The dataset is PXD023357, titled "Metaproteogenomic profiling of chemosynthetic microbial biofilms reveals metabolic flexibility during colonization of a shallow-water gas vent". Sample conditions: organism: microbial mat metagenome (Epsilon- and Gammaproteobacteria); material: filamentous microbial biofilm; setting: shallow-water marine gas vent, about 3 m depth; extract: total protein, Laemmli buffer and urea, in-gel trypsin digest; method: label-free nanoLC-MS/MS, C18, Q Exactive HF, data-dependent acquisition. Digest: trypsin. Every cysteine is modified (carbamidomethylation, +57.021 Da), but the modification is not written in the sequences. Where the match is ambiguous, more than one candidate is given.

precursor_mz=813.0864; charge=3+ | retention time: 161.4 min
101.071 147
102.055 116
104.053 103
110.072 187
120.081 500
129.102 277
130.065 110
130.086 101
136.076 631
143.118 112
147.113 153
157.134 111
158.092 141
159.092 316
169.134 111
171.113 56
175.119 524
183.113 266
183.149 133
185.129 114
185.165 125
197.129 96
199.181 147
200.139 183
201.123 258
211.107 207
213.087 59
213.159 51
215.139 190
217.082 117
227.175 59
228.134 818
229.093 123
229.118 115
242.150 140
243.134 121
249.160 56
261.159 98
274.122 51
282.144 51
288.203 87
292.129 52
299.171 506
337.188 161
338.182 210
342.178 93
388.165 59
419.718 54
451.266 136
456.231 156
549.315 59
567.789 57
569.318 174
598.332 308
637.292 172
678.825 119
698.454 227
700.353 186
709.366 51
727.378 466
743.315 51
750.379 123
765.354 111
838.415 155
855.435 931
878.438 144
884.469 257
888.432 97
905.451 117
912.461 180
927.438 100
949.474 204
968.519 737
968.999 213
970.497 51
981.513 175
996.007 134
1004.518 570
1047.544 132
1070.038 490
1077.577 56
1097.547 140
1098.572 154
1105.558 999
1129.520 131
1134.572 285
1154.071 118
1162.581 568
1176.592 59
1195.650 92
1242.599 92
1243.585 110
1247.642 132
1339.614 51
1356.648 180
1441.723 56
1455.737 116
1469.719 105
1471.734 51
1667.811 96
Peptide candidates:
* INAMAIRPDMENLLQEFLYR: confident
Modified residues: none | Calculated mass: 2436.2294 Da | Explained intensity: 62% | Bond coverage: 17 of 19
Fragment ions:
ion	m/z
imm(Q)	101.071
imm(E)	102.055
imm(M)	104.053
imm(F)	120.081
imm(Y)	136.076
int. AI-CO	157.134
y1-NH3	158.092
y1	175.119
int. AI	185.129
int. LL-CO	199.181
a2	200.139
b2-NH3	211.107
int. PD	213.087
int. LL	227.175
b2	228.134
int. LQ	242.150
int. FL	261.159
int. AMA	274.122
b3-NH3	282.144
b3	299.171
y2	338.182
int. NAMA	388.165
y3	451.266
y4	598.332
b12++	678.825
y5-H2O	709.366
y5	727.378
y6-NH3	838.415
y6	855.435
y14++	912.461
y7	968.519
y15++	968.999
y16-NH3++	996.007
y16++	1004.518
y17++	1070.038
y18++	1105.558
y19-NH3++	1154.071
y19++	1162.581
y9	1195.650
b11	1242.599
b12-NH3	1339.614
b12	1356.648
a13	1441.723
y11	1455.737
b13	1469.719
y13	1667.811